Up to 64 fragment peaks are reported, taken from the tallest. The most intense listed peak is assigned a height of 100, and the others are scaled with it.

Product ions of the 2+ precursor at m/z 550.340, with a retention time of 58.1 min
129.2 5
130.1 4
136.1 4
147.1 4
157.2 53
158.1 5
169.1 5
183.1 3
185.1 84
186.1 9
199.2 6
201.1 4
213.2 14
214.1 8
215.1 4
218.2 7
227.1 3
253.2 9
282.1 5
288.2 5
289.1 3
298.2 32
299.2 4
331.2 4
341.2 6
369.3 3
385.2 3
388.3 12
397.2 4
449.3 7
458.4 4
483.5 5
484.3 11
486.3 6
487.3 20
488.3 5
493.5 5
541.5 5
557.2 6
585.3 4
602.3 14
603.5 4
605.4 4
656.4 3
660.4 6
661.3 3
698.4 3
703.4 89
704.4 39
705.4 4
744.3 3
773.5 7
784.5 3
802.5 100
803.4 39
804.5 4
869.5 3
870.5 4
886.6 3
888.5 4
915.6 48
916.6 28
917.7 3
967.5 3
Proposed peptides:
1. LALVKADLEK (65%)
2. LAVLKADLEK (10%)
The order of two neighbouring residues is in doubt.
Neutral mass: 1098.665 Da
Fragment assignments for the leading candidate: 129.2 y1-H2O, 147.1 y1, 157.2 a2, 185.1 b2, 288.2 y5^2, 298.2 b3, 369.3 a4, 397.2 b4, 486.3 y4-H2O, 487.3 y4-NH3, 488.3 y4-NH3 13C, 703.4 y6, 704.4 y6 13C, 784.5 y7-H2O, 802.5 y7, 803.4 y7 13C, 915.6 y8, 916.6 y8 13C

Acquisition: Species sampled: Homo sapiens. Digested with trypsin. Instrument: Orbitrap Fusion, HCD. Fragment m/z values are accurate only to about 0.5.